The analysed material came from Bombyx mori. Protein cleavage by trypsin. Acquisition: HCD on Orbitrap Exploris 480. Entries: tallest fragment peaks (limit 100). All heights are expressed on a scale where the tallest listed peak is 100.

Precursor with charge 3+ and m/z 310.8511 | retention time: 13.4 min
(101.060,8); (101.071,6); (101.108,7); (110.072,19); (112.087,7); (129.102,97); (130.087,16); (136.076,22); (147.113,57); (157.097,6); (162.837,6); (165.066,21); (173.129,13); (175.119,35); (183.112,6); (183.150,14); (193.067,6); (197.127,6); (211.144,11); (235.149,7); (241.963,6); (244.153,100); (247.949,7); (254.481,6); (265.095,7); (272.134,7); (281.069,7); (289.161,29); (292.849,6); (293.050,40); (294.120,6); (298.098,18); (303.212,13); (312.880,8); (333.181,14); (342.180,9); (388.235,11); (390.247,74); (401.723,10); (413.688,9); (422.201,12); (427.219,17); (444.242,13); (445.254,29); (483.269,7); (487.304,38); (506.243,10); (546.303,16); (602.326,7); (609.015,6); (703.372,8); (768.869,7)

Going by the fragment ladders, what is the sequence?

The neutral mass is 929.531 Da for the 3+ precursor at m/z 310.8511.

For the y series, read from the C-terminus and start from water plus a proton (19.018):
y1 175.119: +156.101 = R
y2 303.212: +128.093 = K
y3 390.247: +87.035 = S
y4 487.304: +97.057 = P
y5 602.326: +115.022 = D
y6 703.372: +101.046 = T
Difference between MH+ and the last y ion: 227.17 = a gap that could be K + V

So far the sequence reads <227.17>TDPSKR, with masses in place of the unread parts.

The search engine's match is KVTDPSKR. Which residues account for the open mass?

KV accounts for the 227.17 gap (calc. 227.163).
Total: 929.529 Da calculated, 929.531 Da from the precursor.

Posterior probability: 0.99
Assigned peaks:
mz,ion
244.153,y4^2
390.247,y3
487.304,y4
175.119,y1
427.219,b4-NH3
444.242,b4
303.212,y2
211.144,b2-NH3
401.723,y7^2
703.372,y6
101.108,a1
112.087,immonium R-NH3
235.149,y4-H2O^2
602.326,y5